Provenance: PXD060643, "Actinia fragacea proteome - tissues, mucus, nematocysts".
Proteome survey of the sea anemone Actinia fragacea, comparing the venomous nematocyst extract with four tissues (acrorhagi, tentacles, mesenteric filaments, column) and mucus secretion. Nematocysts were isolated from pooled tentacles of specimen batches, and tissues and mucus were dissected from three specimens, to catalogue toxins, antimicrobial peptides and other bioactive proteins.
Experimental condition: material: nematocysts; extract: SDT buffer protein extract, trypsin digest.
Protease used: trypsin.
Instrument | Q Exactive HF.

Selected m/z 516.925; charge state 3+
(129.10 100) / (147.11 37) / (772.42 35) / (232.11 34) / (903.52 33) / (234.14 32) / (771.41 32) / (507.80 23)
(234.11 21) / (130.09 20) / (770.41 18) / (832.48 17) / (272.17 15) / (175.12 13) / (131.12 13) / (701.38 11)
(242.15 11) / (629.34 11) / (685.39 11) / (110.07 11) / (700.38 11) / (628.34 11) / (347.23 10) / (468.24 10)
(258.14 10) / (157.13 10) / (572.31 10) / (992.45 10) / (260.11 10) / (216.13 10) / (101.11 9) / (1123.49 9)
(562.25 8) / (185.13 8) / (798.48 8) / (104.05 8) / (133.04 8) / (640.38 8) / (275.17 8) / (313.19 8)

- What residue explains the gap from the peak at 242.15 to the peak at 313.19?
  The residue mass of alanine (A) is 71.04, which matches the gap of 71.04.

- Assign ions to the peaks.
  y1+ +K = 147.11, y2+ +Q = 275.17, y8+ = 992.45, y9+ +M = 1123.49, y9++ = 562.25, b2+ +IQ = 242.15, b3+ +A = 313.19, y1-H2O+ = 129.10, y1-NH3+ = 130.09, y2-NH3+ = 258.14, K immonium = 101.11, M immonium = 104.05

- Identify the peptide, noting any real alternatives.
  #1 IQALMEESEKDQK: very high